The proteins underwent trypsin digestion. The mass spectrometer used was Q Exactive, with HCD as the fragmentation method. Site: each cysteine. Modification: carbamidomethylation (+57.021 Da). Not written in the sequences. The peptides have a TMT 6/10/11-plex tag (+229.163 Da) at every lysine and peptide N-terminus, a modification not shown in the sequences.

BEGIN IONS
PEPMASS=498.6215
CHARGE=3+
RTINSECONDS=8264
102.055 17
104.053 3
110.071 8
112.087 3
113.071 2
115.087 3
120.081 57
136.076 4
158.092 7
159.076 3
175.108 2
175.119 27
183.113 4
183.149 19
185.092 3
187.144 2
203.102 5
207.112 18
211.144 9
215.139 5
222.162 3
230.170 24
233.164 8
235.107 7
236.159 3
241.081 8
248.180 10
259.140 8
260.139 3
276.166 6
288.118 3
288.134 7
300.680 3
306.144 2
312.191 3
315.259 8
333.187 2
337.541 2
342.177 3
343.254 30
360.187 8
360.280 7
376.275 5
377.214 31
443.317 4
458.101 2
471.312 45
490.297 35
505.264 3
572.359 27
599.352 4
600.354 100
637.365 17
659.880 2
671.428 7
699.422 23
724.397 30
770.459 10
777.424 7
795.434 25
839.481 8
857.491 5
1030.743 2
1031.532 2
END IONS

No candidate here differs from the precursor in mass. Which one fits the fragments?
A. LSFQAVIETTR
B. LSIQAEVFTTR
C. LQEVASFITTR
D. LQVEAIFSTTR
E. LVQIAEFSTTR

Choice C (LQEVASFITTR). b and y ions that find a matching peak: 4 for A, 5 for B, 13 for C, 9 for D and 4 for E.

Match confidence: 0.99
Assigned peaks:
102.055,immonium E
112.087,immonium R-NH3
120.081,immonium F
158.092,y(1)-NH3
159.076,int. AS
175.108,int. TT-CO
175.119,y(1)
185.092,int. TT-H2O
187.144,int. IT-CO
203.102,int. TT
207.112,int. SF-CO
215.139,int. IT
230.170,whole tag
235.107,int. SF
259.140,y(2)-NH3
276.166,y(2)
288.134,int. ASF-H2O
306.144,int. ASF
315.259,a(1)
343.254,b(1)
360.187,y(3)-NH3
377.214,y(3)
443.317,a(2)
471.312,b(2)
490.297,y(4)
572.359,a(3)
600.354,b(3)
637.365,y(5)
671.428,a(4)
699.422,b(4)
724.397,y(6)
770.459,b(5)
777.424,y(7)-H2O
795.434,y(7)
839.481,b(6)-H2O
857.491,b(6)